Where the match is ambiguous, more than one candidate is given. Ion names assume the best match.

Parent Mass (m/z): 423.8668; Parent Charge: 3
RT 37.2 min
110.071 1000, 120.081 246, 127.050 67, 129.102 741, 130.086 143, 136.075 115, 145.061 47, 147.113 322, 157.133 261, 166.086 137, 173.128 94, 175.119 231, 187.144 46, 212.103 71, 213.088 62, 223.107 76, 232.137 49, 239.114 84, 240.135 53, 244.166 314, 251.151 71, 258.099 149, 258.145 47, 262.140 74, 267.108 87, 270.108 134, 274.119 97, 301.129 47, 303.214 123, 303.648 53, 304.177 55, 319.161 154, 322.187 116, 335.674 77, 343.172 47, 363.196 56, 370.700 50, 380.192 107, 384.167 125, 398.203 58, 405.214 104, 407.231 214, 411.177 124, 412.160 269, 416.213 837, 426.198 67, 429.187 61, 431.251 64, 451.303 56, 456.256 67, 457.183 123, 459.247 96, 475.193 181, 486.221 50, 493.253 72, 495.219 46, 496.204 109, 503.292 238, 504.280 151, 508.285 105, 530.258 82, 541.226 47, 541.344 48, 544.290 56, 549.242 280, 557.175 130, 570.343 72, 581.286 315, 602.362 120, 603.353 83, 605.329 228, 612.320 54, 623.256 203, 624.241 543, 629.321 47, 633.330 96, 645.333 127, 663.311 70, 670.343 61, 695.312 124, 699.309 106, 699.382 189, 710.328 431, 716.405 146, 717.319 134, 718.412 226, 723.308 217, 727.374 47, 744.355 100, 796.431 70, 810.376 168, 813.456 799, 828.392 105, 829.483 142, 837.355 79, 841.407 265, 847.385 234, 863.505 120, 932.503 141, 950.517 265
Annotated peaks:
imm(H): 110.071
y4: 416.213
y1-H2O: 129.102
b5-NH3: 624.241
y1: 147.113
b3-NH3: 412.160
y8: 841.407
b6-NH3: 723.308
b5-H2O: 623.256
y3: 319.161
y1-NH3: 130.086
int PGD: 270.108
b3-H2O: 411.177
imm(Y): 136.075
y7: 744.355
b2-H2O: 274.119
y5: 530.258
b7-NH3: 837.355
y2: 262.140
int PDVN: 426.198
b3: 429.187
y4-H2O: 398.203
y6: 629.321
Candidate sequences:
1. QYHPDVNPGDK (99%)
Mods: none; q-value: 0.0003; Residues whose order the peaks leave open: Q1-H3
Probably co-isolated: KLTPYPK [z=2] - y2 244.166, y3 407.231, y4 504.280, b5 603.353, y5 605.329, y6 718.412

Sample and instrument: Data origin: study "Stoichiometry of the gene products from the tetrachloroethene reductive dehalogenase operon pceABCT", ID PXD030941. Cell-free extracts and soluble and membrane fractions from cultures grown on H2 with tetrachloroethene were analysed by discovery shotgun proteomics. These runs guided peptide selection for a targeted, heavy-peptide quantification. Digested with trypsin. The instrument was Orbitrap Exploris 480.